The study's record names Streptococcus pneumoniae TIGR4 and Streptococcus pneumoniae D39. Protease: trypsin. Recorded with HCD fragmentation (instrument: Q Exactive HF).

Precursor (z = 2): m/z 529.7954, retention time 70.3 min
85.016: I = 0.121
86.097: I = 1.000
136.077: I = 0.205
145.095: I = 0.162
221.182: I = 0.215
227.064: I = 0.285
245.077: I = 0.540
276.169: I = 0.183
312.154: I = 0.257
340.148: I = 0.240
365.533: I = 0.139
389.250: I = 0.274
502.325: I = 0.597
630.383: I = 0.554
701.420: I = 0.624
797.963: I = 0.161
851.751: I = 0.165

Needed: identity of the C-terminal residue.
R (arginine).

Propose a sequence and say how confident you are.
{"EDIAQLLTR": "99%"}

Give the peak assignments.
Imm-L/I: 86.097
b2-H2O: 227.064
b2: 245.077
y2: 276.169
b3-H2O: 340.148
y3: 389.250
y4: 502.325
y5: 630.383
y6: 701.420

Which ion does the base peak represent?
The identity of the m/z 86.097 peak is Imm-L/I: the immonium ion of leucine or isoleucine.

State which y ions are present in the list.
y2, y3, y4, y5 and y6.